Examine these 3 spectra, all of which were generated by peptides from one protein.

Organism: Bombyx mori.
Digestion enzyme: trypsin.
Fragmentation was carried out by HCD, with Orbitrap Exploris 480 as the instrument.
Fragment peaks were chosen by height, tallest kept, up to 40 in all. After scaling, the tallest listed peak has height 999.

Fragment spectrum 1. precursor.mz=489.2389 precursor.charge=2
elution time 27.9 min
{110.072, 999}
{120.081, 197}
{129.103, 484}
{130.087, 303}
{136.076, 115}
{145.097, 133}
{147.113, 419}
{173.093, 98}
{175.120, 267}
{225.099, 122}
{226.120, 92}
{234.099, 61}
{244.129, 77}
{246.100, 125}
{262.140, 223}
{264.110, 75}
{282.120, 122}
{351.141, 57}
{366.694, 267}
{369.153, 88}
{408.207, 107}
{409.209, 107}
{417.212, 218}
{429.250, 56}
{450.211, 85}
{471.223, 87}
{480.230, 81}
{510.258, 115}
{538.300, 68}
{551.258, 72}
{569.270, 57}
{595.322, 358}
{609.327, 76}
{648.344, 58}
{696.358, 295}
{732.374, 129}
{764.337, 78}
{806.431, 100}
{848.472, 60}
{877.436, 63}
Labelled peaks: 110.072 is H immonium; 120.081 is F immonium; 129.103 is y1-H2O; 130.087 is y1-NH3; 147.113 is y1; 225.099 is internal SH; 244.129 is y2-H2O; 262.140 is y2; 264.110 is b3-H2O; 282.120 is b3; 351.141 is b4-H2O; 369.153 is b4; 408.207 is y7-H2O(2+); 409.209 is y3; 417.212 is y7(2+); 450.211 is b5-H2O; 480.230 is precursor-H2O(2+); 510.258 is y4; 551.258 is b6-H2O; 569.270 is b6; 609.327 is y5; 696.358 is y6
Call: GSHSVTFDK [99%]

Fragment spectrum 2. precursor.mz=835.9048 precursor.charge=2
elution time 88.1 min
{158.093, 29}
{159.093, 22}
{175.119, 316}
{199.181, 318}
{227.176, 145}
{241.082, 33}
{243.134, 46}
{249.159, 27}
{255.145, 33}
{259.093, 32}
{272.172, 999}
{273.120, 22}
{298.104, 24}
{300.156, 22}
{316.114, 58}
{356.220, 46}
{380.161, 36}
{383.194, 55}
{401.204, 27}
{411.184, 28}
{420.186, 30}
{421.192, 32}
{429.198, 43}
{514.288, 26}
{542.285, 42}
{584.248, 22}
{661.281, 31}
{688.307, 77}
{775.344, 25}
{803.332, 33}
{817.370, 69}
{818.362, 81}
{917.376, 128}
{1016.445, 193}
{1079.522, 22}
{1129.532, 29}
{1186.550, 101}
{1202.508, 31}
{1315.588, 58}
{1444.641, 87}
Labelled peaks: 158.093 is y1-NH3; 159.093 is W immonium; 175.119 is y1; 199.181 is a2; 227.176 is b2; 241.082 is internal EE-H2O; 243.134 is internal IE; 255.145 is y2-NH3; 259.093 is internal EE; 272.172 is y2; 298.104 is internal EEG-H2O; 300.156 is internal EGI; 316.114 is internal EEG; 356.220 is b3; 429.198 is internal IEEG; 514.288 is a5; 542.285 is b5; 688.307 is y5; 803.332 is y6; 917.376 is y7; 1016.445 is y8; 1129.532 is y9; 1186.550 is y10; 1315.588 is y11; 1444.641 is y12
Call: LIEEGIVNDWDDPR [99%]

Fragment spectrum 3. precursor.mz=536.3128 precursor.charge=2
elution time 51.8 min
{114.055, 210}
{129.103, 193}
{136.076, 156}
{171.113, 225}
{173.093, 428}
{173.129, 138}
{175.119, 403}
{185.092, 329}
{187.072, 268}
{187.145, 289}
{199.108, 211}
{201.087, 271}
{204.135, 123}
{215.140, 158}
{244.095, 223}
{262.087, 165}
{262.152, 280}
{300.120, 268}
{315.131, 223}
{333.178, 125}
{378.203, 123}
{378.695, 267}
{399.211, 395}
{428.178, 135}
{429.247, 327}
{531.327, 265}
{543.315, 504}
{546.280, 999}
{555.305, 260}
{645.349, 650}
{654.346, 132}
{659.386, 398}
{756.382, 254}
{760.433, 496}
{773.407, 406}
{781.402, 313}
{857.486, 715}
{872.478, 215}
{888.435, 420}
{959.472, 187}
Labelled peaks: 175.119 is y1; 187.145 is a2; 215.140 is b2; 429.247 is y8(2+); 531.327 is y5; 659.386 is y6; 760.433 is y7; 857.486 is y8
Call: LTPTQSVGLR [99%]

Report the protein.
Probable glutamine--tRNA ligase (A0A8R2R210).

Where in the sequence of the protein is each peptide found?
LIEEGIVNDWDDPR (509-522), GSHSVTFDK (609-617), LTPTQSVGLR (637-646).

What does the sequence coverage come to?
Sequence coverage: 33/780 residues, 4%.